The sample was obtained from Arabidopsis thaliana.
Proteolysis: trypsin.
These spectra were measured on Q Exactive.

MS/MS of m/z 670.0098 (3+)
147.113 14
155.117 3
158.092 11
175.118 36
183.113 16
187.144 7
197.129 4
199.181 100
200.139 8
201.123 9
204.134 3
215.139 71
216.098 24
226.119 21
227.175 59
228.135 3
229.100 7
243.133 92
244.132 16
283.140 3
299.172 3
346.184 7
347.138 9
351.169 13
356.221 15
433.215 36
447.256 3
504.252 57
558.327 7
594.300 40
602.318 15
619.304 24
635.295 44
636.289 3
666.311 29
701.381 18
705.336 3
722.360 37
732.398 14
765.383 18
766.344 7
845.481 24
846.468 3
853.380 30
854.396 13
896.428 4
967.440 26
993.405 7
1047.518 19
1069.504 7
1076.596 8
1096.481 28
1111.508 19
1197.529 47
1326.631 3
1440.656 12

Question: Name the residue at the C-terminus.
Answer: Arginine [R].

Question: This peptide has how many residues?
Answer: Number of residues: 17.

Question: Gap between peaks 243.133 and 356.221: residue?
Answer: The residue mass of leucine or isoleucine (L/I) is 113.084, which matches the gap of 113.088.

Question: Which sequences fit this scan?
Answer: LELLVDKTENMQGNTFR
Reliability: very strong, 99%

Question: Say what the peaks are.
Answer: y1-NH3 at 158.092 | y1 at 175.118 | a2 at 215.139 | b2 at 243.133 | b3 at 356.221 | y5 at 594.300 | y6-NH3 at 705.336 | y6 at 722.360 | y8 at 967.440 | y9 at 1096.481 | y10 at 1197.529 | y12 at 1440.656